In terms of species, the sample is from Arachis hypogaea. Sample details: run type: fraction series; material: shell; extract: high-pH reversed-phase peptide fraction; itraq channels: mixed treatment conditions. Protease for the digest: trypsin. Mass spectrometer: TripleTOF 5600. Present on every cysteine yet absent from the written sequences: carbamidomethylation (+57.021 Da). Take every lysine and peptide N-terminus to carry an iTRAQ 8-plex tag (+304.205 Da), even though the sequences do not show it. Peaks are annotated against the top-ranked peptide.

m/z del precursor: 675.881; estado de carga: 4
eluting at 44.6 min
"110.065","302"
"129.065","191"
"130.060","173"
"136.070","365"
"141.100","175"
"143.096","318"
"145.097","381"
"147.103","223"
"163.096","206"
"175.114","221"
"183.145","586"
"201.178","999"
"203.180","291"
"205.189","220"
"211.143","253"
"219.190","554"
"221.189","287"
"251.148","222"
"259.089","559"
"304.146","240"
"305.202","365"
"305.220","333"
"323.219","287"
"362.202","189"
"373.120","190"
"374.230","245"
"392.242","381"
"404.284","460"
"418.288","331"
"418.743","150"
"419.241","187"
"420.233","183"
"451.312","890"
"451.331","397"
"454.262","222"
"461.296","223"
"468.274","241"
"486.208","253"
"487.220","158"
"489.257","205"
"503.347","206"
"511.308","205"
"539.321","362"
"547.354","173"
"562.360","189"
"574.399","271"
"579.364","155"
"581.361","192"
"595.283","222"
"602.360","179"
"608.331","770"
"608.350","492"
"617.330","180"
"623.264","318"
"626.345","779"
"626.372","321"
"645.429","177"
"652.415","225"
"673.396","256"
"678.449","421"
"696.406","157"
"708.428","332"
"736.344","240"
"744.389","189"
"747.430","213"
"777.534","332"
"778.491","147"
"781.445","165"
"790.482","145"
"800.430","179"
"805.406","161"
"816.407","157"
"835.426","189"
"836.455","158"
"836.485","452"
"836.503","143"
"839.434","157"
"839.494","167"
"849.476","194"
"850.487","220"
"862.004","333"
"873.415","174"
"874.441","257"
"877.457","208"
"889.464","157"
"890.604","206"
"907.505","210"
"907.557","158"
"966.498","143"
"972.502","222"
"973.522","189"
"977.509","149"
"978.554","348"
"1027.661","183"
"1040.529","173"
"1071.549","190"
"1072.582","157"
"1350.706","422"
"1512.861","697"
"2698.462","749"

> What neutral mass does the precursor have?
2699.495 Da [(m/z − 1.00728) × 4].

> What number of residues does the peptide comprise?
19 residues in total.

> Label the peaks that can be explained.
451.312,y1
678.449,y3
890.604,y5
1027.661,y6
1512.861,y10
862.004,y12(2+)
392.242,b1
539.321,b2
626.345,b3
836.485,b5
907.505,b6
978.554,b7
562.360,y7-NH3(2+)
608.331,b3-H2O
511.308,a2
373.120,internal PCD
623.264,internal PCDLH
736.344,internal PCDLHI

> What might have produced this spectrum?
  SFSPLAAPLPCDLHIVNLK, 99%

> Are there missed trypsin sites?
No site was missed.

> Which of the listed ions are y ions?
y1, y3, y5, y6, y10 and y12.